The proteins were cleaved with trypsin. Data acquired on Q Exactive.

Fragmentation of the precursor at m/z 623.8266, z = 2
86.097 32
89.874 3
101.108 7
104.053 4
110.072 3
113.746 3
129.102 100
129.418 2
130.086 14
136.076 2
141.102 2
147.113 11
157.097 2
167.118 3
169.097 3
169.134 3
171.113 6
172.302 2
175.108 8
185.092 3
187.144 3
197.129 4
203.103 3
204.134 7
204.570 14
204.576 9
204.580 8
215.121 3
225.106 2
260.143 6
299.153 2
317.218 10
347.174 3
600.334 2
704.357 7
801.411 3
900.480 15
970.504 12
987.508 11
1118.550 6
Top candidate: KMSPVSNADGLK (very strong)
Mass error: -0.1 ppm; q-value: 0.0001; Neutral mass: 1245.639 Da
Fragment ions: 147.113 -> y1+; 317.218 -> y3+; 704.357 -> y7+; 900.480 -> y9+; 987.508 -> y10+; 1118.550 -> y11+; 260.143 -> b2+; 347.174 -> b3+; 129.102 -> y1-H2O+; 130.086 -> y1-NH3+; 101.108 -> a1+; 86.097 -> imm(L/I); 104.053 -> imm(M)